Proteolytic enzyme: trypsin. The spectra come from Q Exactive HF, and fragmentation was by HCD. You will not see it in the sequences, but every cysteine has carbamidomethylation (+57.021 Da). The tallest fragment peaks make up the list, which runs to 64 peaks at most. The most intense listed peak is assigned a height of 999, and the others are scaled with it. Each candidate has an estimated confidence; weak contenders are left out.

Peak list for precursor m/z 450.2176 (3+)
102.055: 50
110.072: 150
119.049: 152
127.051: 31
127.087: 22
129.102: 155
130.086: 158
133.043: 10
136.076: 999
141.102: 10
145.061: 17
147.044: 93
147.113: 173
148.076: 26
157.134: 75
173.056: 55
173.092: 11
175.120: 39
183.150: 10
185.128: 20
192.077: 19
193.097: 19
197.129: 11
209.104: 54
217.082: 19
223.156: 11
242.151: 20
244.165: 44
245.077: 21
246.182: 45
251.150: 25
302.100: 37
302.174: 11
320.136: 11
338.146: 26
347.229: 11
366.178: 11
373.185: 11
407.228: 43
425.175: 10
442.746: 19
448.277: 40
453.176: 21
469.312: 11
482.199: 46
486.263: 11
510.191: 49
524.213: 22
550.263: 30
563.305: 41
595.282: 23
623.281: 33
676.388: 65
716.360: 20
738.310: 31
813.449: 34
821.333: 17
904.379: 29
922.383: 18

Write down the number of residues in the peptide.
12 residues long.

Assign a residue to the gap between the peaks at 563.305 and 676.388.
Difference 113.083, in line with leucine or isoleucine (L/I) (residue mass 113.084).

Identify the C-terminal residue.
Lysine (K)

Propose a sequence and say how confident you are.
YGDEAHLDTTVK
Match confidence: 0.99

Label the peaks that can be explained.
E immonium 102.055
H immonium 110.072
y_1-H2O 129.102
y_1-NH3 130.086
Y immonium 136.076
internal GD-CO 145.061
y_1 147.113
internal GD 173.056
a_2 193.097
internal AH 209.104
internal DT 217.082
internal HL-CO 223.156
internal DE 245.077
y_2 246.182
internal HL 251.150
internal GDE 302.100
internal EAH-H2O 320.136
internal EAH 338.146
y_3 347.229
internal HLD 366.178
y_7^2 407.228
y_8^2 442.746
y_4 448.277
internal DEAH 453.176
y_5 563.305
y_6 676.388
y_7 813.449